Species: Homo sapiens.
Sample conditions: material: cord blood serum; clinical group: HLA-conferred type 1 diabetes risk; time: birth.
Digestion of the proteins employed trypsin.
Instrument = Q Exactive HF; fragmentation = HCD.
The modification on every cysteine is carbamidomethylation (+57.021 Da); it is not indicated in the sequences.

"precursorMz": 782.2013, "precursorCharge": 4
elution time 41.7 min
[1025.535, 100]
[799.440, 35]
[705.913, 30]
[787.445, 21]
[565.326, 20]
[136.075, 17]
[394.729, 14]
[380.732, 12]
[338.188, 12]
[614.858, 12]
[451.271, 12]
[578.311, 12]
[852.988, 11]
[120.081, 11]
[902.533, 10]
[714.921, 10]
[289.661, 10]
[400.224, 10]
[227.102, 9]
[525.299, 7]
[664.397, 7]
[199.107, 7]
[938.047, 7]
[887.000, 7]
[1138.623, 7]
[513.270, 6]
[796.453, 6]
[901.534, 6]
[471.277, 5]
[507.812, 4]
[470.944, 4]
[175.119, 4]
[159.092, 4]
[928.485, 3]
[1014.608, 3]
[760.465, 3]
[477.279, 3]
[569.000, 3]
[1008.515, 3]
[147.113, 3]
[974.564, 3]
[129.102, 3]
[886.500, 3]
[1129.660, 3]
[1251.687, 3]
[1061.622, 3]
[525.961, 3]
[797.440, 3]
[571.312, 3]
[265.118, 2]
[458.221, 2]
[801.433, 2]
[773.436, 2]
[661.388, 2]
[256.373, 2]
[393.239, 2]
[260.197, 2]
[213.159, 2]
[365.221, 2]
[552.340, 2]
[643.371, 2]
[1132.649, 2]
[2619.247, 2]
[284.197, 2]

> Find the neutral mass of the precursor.
Taking the proton mass 1.00728 off the m/z and then multiplying by 4 gives 3124.776 Da.

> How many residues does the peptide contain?
Its length is 28 residues.

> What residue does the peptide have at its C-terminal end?
Arginine [R].

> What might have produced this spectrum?
RVHANPLLIDVVTYLVALIPEPSAQQLR
Confidence: very strong

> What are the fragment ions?
175.12 y1 | 799.44 y7 | 400.22 y7++ | 928.49 y8 | 1025.54 y9 | 513.27 y9++ | 1138.62 y10 | 1251.69 y11 | 393.24 b3 | 578.31 b5 | 289.66 b5++ | 338.19 b6++ | 394.73 b7++ | 901.53 b8 | 451.27 b8++ | 1014.61 b9 | 507.81 b9++ | 1129.66 b10 | 565.33 b10++ | 614.86 b11++ | 664.40 b12++ | 714.92 b13++ | 796.45 b14++ | 852.99 b15++ | 569.00 b15+++ | 902.53 b16++ | 938.05 b17++ | 1008.52 y9-NH3 | 120.08 b2-NH3++ | 705.91 b13-H2O++ | 787.45 b14-H2O++ | 199.11 internal PE-CO | 213.16 internal LV | 227.10 internal PE | 265.12 internal TY | 284.20 internal LVA | 552.34 internal PLLID | 136.08 Y immonium

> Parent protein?
Apolipoprotein B-100 (APOB, P04114), residues 400 to 427.